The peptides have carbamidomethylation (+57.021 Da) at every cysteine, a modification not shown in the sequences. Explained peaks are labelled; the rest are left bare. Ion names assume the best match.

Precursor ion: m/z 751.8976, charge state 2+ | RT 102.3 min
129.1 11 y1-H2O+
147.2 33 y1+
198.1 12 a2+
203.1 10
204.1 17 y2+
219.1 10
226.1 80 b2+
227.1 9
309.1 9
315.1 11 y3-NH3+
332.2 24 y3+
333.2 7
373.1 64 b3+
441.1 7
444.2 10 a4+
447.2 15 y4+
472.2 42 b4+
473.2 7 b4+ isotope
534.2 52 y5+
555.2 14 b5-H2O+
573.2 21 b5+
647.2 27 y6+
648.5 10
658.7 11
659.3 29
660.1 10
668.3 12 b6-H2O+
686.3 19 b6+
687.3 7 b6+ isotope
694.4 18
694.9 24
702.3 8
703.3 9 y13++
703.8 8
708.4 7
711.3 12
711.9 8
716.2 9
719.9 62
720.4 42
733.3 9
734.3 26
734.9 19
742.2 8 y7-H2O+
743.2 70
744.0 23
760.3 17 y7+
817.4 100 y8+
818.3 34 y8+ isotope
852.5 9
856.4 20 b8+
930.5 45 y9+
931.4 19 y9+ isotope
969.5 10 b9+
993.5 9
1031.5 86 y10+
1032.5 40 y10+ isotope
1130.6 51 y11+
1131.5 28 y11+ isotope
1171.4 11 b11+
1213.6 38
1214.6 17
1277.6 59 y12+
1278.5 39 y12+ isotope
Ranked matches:
- PQM(+15.99)VTLGLLSDQGK (prob. 99%)
Calculated mass: 1501.7810 Da
Cleavages seen: 13 of 13
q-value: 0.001
From protein: Steroid 17-alpha-hydroxylase/17,20 lyase (Cyp17a1, P27786)
Observed mass: 1501.781 Da
Stretches of unproven order: none

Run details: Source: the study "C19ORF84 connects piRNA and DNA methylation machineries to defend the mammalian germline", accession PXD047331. Taxonomy: Mus musculus. Protease used: trypsin. The measurements used Orbitrap Fusion Lumos as the mass spectrometer and HCD for fragmentation. MS2 resolution: low (0.5 m/z tolerance).